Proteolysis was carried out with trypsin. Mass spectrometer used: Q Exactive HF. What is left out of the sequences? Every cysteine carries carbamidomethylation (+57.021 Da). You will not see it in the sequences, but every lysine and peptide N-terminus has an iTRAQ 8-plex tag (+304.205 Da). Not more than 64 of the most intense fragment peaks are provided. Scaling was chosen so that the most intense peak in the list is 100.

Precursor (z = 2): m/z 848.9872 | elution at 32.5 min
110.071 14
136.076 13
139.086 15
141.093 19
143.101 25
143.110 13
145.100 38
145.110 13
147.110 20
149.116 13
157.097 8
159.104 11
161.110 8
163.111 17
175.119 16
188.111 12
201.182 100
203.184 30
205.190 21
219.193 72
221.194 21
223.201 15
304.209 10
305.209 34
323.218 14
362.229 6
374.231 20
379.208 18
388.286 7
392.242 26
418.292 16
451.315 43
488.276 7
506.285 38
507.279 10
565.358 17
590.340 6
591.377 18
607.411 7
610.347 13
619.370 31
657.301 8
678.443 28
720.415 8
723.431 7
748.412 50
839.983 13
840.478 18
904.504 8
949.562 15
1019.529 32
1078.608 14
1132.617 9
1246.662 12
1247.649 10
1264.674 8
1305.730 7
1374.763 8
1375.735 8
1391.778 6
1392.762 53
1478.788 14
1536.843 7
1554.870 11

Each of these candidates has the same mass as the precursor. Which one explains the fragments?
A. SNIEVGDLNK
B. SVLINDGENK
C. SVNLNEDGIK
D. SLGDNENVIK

It is A, SNIEVGDLNK. The b and y ion matches total 14 for A, 6 for B, 4 for C and 4 for D.

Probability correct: 0.99
Identified fragments:
748.412 b4
451.315 y1
506.285 b2
1019.529 b7
619.370 b3
678.443 y3
392.242 b1
840.478 precursor-NH3++
591.377 a3
565.358 y2
949.562 y6
1078.608 y7
839.983 precursor-H2O++
1246.662 b9
1132.617 b8
904.504 b6
720.415 a4
488.276 b2-H2O
1305.730 y9